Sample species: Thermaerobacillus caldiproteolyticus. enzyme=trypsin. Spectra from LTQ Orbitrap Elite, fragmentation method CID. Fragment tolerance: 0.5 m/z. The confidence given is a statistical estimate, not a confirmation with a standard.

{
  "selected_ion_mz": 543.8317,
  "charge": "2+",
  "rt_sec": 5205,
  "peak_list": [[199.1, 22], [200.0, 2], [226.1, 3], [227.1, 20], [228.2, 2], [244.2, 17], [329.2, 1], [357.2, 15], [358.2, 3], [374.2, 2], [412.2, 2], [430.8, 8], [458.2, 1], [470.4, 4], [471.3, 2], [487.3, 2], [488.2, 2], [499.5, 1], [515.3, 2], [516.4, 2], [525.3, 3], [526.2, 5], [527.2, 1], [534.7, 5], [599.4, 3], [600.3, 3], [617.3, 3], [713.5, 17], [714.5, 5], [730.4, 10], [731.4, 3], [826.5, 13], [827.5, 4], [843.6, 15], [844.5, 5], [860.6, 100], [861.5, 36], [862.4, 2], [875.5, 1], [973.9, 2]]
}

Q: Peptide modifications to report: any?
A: None.

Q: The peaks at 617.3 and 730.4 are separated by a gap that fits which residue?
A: The distance between the peaks is 113.1, which fits the residue mass of leucine or isoleucine (L/I), 113.1.

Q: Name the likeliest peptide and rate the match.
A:
- LIFNEILPK (99%)

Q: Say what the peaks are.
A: 199.1: a2; 226.1: y2-H2O; 227.1: b2 or y2-NH3; 244.2: y2; 357.2: y3 or y6²⁺; 374.2: b3; 430.8: y7²⁺; 470.4: y4; 487.3: y8²⁺; 600.3: b5-NH3; 617.3: b5; 713.5: y6; 714.5: y6 13C; 730.4: b6; 731.4: b6 13C; 826.5: b7-NH3; 827.5: b7-NH3 13C; 843.6: b7; 844.5: b7 13C; 860.6: y7; 861.5: y7 13C

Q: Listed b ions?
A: b3, b5, b6 and b7.

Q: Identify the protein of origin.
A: DNA-directed RNA polymerase subunit beta' (rpoC, A0A7V9Z9X7), residues 565 to 573.